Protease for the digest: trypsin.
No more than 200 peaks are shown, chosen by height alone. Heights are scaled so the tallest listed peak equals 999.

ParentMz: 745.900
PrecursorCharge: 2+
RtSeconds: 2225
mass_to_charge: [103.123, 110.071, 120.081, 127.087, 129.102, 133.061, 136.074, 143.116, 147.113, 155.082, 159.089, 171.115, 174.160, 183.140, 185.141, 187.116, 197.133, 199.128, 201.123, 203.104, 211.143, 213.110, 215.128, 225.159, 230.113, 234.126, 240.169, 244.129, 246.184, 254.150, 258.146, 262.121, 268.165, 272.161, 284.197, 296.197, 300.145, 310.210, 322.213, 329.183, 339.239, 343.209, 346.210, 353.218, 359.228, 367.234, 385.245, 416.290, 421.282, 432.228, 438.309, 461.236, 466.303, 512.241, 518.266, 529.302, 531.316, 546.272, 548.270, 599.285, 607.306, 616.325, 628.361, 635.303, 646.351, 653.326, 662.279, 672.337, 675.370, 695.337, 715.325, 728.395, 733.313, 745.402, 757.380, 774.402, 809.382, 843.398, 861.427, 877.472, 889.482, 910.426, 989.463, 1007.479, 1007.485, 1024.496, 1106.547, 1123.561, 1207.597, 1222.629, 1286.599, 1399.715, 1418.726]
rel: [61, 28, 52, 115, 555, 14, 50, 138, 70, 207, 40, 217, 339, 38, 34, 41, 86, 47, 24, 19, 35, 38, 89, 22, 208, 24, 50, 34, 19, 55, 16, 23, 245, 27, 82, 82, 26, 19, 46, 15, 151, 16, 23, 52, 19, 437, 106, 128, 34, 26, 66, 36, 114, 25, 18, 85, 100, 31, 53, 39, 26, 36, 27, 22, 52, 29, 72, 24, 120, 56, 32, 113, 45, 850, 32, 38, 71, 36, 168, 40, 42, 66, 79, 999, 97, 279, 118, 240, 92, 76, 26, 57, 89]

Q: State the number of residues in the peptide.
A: 14 amino acid residues.

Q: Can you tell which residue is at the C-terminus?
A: Lysine, i.e. K.

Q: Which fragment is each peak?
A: imm. F 120.081 | y1-H2O 129.102 | a2 143.116 | y1 147.113 | b2 171.115 | y2-NH3 258.146 | b3 284.197 | y3-NH3 329.183 | y3 346.210 | b4-H2O 367.234 | b4 385.245 | y4 461.236 | b5-H2O 466.303 | y5 548.270 | int PTNFSD 662.279 | y6 695.337 | y7 809.382 | y8 910.426 | y9-H2O 989.463 | y9 1007.479 | y10 1106.547 | y11 1207.597

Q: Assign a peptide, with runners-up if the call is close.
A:
* AVLTVPTNFSDAQK, fairly confident

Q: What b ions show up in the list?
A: b2, b3 and b4.